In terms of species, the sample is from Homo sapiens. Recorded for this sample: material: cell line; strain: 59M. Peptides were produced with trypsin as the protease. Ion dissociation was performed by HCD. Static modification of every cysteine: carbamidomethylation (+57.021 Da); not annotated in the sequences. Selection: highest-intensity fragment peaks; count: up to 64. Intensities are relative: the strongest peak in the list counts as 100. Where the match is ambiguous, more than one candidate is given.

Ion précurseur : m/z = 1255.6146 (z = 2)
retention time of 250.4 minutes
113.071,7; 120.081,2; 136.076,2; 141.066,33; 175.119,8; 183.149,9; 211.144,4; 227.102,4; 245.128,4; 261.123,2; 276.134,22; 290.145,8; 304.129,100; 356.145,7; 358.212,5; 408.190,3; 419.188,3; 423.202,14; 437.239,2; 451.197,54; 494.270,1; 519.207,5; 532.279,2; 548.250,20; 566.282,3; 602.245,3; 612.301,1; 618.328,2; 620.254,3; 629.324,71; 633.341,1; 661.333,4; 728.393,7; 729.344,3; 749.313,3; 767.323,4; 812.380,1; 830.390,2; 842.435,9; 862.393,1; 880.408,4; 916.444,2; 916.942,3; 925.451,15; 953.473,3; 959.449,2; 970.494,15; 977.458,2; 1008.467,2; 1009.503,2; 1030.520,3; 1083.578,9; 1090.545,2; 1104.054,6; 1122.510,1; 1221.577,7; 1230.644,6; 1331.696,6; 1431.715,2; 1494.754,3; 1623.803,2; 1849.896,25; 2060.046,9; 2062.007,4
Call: [Carbamyl]-PYFPIPEEYTFIQNVPLEDR (confident)
Modifications: carbamylation on the N-terminus; Elemental formula: C118H168N26O35; Theoretical neutral mass: 2509.2165 Da; Error: -0.8 ppm; Explained intensity: 92%; Bond coverage: 17 of 19; Source protein: Heterogeneous nuclear ribonucleoprotein U (HNRNPU, Q00839); Protein positions: 465-484; Order not shown by the fragments: P6-E7, P16-L17
Fragment ions: 304.129 (b2) | 629.324 (y5) | 451.197 (b3) | 141.066 (b1) | 1849.896 (y15) | 276.134 (a2) | 548.250 (b4) | 970.494 (y8) | 925.451 (y15^2) | 423.202 (a3) | 183.149 (internal PI-CO) | 1083.578 (y9) | 2060.046 (y17) | 842.435 (y7) | 175.119 (y1) | 290.145 (y2) | 728.393 (y6) | 356.145 (internal PEE) | 113.071 (a1) | 1104.054 (y18^2) | 1331.696 (y11) | 1230.644 (y10) | 358.212 (internal FPI) | 519.207 (internal PEEY) | 227.102 (internal PE) | 245.128 (internal FP) | 767.323 (internal PEEYTF) | 211.144 (internal PI) | 661.333 (b5) | 1494.754 (y12) | 1030.520 (y17^2) | 916.942 (y15-NH3^2) | 620.254 (internal PEEYT) | 419.188 (y3) | 566.282 (internal PIPEE) | 953.473 (y8-NH3) | 408.190 (internal YFP) | 729.344 (internal PIPEEY) | 136.076 (Y immonium) | 437.239 (internal PIPE) | 916.444 (y15-H2O^2) | 1623.803 (y13) | 120.081 (F immonium) | 633.341 (a5) | 612.301 (y5-NH3)